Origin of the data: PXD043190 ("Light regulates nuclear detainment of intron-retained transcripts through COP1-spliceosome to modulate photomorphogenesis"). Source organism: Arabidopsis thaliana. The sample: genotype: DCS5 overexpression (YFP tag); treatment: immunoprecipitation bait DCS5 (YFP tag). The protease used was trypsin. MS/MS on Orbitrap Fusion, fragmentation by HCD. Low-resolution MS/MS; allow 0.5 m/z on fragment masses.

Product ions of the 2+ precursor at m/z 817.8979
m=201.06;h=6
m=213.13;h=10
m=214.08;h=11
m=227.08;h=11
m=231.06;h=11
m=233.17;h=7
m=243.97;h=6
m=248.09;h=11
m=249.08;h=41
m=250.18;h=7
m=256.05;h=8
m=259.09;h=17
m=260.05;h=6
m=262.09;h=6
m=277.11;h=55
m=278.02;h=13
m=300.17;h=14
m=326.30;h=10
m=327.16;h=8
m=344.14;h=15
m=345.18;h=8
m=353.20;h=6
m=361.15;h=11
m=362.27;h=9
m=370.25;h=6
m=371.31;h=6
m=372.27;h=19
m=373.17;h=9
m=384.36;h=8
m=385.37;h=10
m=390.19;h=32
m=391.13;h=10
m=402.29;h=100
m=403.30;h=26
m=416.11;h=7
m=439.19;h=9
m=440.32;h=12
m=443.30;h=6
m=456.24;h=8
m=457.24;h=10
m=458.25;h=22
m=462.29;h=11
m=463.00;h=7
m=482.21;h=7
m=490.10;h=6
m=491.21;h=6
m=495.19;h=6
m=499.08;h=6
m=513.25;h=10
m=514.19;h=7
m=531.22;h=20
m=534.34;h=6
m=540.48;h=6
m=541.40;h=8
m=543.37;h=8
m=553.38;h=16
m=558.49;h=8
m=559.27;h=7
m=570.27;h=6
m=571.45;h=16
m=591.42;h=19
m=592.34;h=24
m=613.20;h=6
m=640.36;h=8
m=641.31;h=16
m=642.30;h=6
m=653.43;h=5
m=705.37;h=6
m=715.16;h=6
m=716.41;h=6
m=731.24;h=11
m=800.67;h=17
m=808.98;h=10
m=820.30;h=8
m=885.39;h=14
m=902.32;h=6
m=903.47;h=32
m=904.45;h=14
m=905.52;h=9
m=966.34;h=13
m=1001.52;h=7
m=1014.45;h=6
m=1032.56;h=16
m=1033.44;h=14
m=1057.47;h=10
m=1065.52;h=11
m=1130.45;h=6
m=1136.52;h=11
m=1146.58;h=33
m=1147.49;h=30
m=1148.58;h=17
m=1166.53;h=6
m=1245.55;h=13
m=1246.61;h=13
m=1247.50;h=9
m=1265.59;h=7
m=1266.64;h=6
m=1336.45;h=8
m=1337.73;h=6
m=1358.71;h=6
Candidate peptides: {"EFLVNEGDTVEPGTK": "99%"}
Modified residues: none; Error: -1.4 ppm; Cleavages seen: 8 of 14; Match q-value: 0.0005; Neutral mass: 1633.781 Da; Order not shown by the fragments: E1-F2, G7-V10, P12-G13, T14-K15
Peak annotations: y2+ = 248.09 | a2+ = 249.08 | b2-H2O+ = 259.09 | b2+ = 277.11 | b3-H2O+ = 372.27 | b3+ = 390.19 | b3+ isotope = 391.13 | y4+ = 402.29 | y4+ isotope = 403.30 | y5-H2O+ = 513.25 | y5+ = 531.22 | prec-H2O++ = 808.98 | y9+ = 903.47 | y10-H2O+ = 1014.45 | y10+ = 1032.56 | y11+ = 1146.58 | y11+ isotope = 1147.49 | y12+ = 1245.55 | y12+ isotope = 1246.61 | y13+ = 1358.71